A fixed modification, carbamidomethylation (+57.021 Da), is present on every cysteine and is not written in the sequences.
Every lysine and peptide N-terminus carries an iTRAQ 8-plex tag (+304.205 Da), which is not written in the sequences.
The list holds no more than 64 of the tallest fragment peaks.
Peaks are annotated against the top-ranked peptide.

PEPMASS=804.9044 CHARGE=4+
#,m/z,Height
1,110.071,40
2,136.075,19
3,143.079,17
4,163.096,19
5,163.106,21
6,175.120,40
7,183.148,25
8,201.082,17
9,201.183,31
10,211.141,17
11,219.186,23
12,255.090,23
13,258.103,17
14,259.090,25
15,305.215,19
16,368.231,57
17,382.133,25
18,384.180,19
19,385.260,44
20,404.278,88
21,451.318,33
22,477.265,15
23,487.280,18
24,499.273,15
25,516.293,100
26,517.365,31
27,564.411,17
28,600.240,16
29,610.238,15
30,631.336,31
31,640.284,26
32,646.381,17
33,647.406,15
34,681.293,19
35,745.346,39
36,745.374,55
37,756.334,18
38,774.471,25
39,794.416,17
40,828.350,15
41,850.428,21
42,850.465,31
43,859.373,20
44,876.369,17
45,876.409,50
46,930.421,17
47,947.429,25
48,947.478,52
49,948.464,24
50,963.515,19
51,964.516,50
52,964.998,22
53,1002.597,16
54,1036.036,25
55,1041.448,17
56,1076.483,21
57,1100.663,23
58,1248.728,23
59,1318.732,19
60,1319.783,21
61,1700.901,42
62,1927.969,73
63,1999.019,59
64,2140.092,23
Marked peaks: {"y4": 516.293, "b1": 404.278, "b14": 1927.969, "b15": 1999.019, "y3-NH3": 368.231, "y6": 745.374, "y7": 876.409, "b14(2+)": 964.516, "y3": 385.260, "immonium H": 110.071, "y1": 175.120, "b12(2+)": 850.465, "b2": 517.365, "b4": 774.471, "y8": 947.429, "internal-HED": 382.133, "b7": 1100.663, "y9": 1076.483, "y7-NH3": 859.373, "tag ion": 305.215, "y8-NH3": 930.421, "y4-NH3": 499.273}
Leading candidate: VLEQLNVFAHEDIDAAAEAMNDMPIR, 99%
Molecular formula: C132[13C]7H222N37[15N]O45S2
Precursor error: -0.4 ppm
Share of listed intensity explained: 49%
Cleavages seen: 14 of 25
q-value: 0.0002

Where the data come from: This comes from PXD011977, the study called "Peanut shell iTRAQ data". The sample originates from Arachis hypogaea. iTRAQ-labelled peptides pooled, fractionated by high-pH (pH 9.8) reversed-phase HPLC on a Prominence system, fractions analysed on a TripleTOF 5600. Experimental condition: run type: fraction series; material: shell; extract: high-pH reversed-phase peptide fraction; itraq channels: mixed treatment conditions. The protease here was trypsin. For these measurements the instrument was TripleTOF 5600.